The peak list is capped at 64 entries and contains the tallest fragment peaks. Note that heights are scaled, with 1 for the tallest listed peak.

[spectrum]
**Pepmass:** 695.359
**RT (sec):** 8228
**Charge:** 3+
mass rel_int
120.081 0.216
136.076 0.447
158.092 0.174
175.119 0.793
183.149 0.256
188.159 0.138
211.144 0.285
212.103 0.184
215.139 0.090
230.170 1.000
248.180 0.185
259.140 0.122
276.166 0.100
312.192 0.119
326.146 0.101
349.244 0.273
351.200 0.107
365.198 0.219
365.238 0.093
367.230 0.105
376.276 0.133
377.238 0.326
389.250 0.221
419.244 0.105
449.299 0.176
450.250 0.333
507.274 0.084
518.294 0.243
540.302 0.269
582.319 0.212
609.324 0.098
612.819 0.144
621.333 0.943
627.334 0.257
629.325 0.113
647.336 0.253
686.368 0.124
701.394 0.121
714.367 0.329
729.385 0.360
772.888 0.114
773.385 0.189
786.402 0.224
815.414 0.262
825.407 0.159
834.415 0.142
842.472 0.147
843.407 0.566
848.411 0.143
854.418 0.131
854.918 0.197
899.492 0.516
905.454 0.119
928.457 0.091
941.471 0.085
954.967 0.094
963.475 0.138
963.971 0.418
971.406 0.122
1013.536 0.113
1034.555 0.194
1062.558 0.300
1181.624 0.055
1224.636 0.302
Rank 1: [TMT6plex]-FYSSEPNNLREELTR
Certainty: 99%
Runners-up: none close
Modifications: a TMT 6/10/11-plex tag on the N-terminus; Share of listed intensity explained: 67%; Cleavages seen: 10 of 14; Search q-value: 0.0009; Precursor neutral mass: 2083.055 Da; Order not shown by the fragments: P6-R10
Labelled peaks:
immonium F: 120.081
immonium Y: 136.076
y1-NH3: 158.092
y1: 175.119
internal PN: 212.103
internal LT: 215.139
cleaved tag: 230.170
y2-NH3: 259.140
y2: 276.166
internal PNN: 326.146
a1: 349.244
b1: 377.238
y3: 389.250
y7-NH3 2+: 450.250
y8-NH3 2+: 507.274
y4: 518.294
b2: 540.302
b3-H2O: 609.324
y10-NH3 2+: 612.819
y10 2+: 621.333
b3: 627.334
y5-H2O: 629.325
y5: 647.336
a4: 686.368
b4: 714.367
y13 2+: 772.888
y13 2+ isotope: 773.385
a5: 815.414
b5: 843.407
b12 2+: 848.411
y14 2+: 854.418
y14 2+ isotope: 854.918
y7-NH3: 899.492
y8-NH3: 1013.536
y10-NH3: 1224.636

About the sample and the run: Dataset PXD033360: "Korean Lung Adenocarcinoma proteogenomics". The sample was obtained from Homo sapiens. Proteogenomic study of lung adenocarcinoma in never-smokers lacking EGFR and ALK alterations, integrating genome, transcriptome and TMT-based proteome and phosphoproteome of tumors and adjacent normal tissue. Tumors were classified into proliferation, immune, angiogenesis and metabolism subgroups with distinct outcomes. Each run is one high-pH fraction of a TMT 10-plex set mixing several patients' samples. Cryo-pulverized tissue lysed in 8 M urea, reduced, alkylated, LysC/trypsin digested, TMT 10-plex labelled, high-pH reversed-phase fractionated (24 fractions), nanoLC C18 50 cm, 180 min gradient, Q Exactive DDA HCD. Experimental condition: material: lung tissue; clinical group: never-smoker lung adenocarcinoma without EGFR or ALK alteration; extract: tryptic peptides, high-pH reversed-phase fraction, global proteome; fraction: 14. Cleavage enzyme: trypsin. Spectra were acquired by HCD fragmentation; the instrument was Q Exactive.